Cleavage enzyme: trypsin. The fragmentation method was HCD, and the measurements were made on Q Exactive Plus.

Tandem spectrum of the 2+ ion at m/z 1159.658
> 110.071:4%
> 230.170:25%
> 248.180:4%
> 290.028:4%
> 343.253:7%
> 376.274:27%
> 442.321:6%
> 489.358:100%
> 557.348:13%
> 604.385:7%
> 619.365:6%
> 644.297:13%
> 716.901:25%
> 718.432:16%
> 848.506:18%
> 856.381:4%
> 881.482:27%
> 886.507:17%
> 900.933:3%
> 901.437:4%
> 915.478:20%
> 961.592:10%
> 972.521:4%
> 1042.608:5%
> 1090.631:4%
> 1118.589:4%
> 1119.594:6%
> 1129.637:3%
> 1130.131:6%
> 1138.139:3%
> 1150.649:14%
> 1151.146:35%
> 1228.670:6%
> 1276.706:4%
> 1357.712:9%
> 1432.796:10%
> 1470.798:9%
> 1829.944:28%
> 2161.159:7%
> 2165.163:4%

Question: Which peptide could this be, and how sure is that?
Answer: [TMT6plex]-LVDTLDRGEELPFDLK[TMT6plex]
Conf.: secure

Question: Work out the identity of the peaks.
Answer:
- 489.358: y2
- 1151.146: precursor-NH3++
- 1829.944: b14
- 881.482: y13++
- 376.274: y1
- 716.901: y10++
- 230.170: intact tag
- 915.478: b14++
- 848.506: y5
- 886.507: b6
- 1150.649: precursor-H2O++
- 557.348: b3
- 1432.796: y10
- 961.592: y6
- 1470.798: b11
- 1357.712: b10
- 343.253: b1
- 604.385: y3
- 1228.670: b9
- 442.321: b2
- 1042.608: b7
- 1276.706: y9
- 1090.631: y7